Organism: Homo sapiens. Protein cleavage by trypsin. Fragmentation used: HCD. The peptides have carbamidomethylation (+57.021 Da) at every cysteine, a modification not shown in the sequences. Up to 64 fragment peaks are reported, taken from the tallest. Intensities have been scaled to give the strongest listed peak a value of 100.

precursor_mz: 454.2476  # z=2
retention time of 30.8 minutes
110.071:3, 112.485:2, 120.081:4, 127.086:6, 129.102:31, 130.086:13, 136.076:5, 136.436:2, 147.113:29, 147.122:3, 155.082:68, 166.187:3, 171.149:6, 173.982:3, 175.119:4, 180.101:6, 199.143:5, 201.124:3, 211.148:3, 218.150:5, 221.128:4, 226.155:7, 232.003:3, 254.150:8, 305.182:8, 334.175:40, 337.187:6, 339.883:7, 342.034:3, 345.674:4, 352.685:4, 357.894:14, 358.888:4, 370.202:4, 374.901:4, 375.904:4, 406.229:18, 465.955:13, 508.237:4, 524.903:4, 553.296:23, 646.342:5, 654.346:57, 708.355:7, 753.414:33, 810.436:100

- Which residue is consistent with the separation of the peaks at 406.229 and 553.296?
  Observed difference: 147.067. Matching residue: phenylalanine (F). Residue mass: 147.068.

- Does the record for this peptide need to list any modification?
  None.

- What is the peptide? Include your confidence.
  PGVTFTSAK (almost certain, 99%)

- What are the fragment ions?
  120.081 = F immonium, 127.086 = a2, 129.102 = y1-H2O, 130.086 = y1-NH3, 147.113 = y1, 155.082 = b2, 201.124 = y2-NH3, 218.150 = y2, 226.155 = a3, 254.150 = b3, 305.182 = y3, 337.187 = b4-H2O, 406.229 = y4, 553.296 = y5, 654.346 = y6, 753.414 = y7, 810.436 = y8

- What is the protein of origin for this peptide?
  (E3-independent) E2 ubiquitin-conjugating enzyme (UBE2O, Q9C0C9), residues 917 to 925.

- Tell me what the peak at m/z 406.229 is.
  Assignment for m/z 406.229: y4, i.e. the last 4 residues (TSAK), charge 1+.

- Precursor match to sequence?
  The calculated m/z is 454.2478, so the error is -0.5 ppm.